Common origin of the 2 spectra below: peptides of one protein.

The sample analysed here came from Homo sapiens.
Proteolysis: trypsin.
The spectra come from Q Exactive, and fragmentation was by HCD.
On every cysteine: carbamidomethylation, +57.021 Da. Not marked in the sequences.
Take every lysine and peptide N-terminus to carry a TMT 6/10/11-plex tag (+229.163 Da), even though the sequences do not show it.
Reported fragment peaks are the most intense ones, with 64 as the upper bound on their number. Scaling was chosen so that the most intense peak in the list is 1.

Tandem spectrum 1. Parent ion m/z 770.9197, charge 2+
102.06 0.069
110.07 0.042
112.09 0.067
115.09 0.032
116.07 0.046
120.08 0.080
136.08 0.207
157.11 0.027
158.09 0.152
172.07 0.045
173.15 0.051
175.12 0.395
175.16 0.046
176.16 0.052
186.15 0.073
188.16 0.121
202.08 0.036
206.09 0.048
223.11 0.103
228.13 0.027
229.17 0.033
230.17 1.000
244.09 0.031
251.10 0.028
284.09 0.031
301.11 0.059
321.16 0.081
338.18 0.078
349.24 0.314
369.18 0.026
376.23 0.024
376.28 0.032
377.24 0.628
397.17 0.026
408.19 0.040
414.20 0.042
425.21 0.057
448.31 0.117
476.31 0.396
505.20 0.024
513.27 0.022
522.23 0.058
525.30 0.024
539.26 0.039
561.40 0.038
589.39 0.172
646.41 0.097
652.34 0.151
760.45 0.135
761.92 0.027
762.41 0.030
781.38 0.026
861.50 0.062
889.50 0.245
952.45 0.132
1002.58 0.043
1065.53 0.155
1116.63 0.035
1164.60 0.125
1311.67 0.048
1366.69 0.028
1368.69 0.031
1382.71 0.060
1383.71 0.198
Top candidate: FVLGNELNSYR (very high, 99%)
Fragment ions:
| m/z | ion |
|---|---|
| 175.12 | y1 |
| 338.18 | y2 |
| 425.21 | y3 |
| 539.26 | y4 |
| 652.34 | y5 |
| 781.38 | y6 |
| 952.45 | y8 |
| 1065.53 | y9 |
| 1164.60 | y10 |
| 377.24 | b1 |
| 476.31 | b2 |
| 589.39 | b3 |
| 646.41 | b4 |
| 760.45 | b5 |
| 889.50 | b6 |
| 1002.58 | b7 |
| 1116.63 | b8 |
| 157.11 | y1-H2O |
| 158.09 | y1-NH3 |
| 321.16 | y2-NH3 |
| 408.19 | y3-NH3 |
| 522.23 | y4-NH3 |
| 349.24 | a1 |
| 448.31 | a2 |
| 561.40 | a3 |
| 861.50 | a6 |
| 761.92 | p-H2O²⁺ |
| 762.41 | p-NH3²⁺ |
| 172.07 | internal GN |
| 202.08 | internal NS |
| 223.11 | internal SY-CO |
| 228.13 | internal LN |
| 244.09 | internal NE |
| 251.10 | internal SY |
| 301.11 | internal GNE |
| 414.20 | internal LGNE |
| 102.06 | Imm-E |
| 112.09 | Imm-R-NH3 |
| 120.08 | Imm-F |
| 136.08 | Imm-Y |
| 230.17 | cleaved tag |

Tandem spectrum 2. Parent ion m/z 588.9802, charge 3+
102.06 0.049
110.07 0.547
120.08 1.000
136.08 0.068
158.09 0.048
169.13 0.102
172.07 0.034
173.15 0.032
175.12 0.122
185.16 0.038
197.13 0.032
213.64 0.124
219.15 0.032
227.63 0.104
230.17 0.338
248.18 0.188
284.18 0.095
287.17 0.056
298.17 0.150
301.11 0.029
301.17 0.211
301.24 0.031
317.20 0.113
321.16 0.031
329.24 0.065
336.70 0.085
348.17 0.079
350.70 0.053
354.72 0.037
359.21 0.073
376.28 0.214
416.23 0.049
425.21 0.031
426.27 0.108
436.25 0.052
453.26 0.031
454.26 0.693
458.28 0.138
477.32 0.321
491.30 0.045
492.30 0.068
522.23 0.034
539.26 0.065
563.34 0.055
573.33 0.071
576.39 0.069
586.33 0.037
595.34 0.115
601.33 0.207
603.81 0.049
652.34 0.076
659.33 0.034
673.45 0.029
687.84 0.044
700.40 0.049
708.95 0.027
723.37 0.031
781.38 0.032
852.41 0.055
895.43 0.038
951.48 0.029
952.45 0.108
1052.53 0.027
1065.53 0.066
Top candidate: SHFVLGNELNSYR (very high, 99%)
Fragment ions:
| m/z | ion |
|---|---|
| 175.12 | y1 |
| 425.21 | y3 |
| 539.26 | y4 |
| 652.34 | y5 |
| 781.38 | y6 |
| 895.43 | y7 |
| 952.45 | y8 |
| 1065.53 | y9 |
| 317.20 | b1 |
| 454.26 | b2 |
| 227.63 | b2²⁺ |
| 601.33 | b3 |
| 301.17 | b3²⁺ |
| 700.40 | b4 |
| 350.70 | b4²⁺ |
| 158.09 | y1-NH3 |
| 321.16 | y2-NH3 |
| 522.23 | y4-NH3 |
| 436.25 | b2-H2O |
| 426.27 | a2 |
| 573.33 | a3 |
| 172.07 | internal GN |
| 301.11 | internal GNE |
| 102.06 | Imm-E |
| 110.07 | Imm-H |
| 120.08 | Imm-F |
| 136.08 | Imm-Y |
| 230.17 | cleaved tag |

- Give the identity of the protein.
  Angiopoietin-related protein 7 (ANGPTL7, O43827).

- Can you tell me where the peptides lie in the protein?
  SHFVLGNELNSYR (236-248), FVLGNELNSYR (238-248).

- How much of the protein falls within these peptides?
  They cover 4% of the protein, 13 of its 346 residues.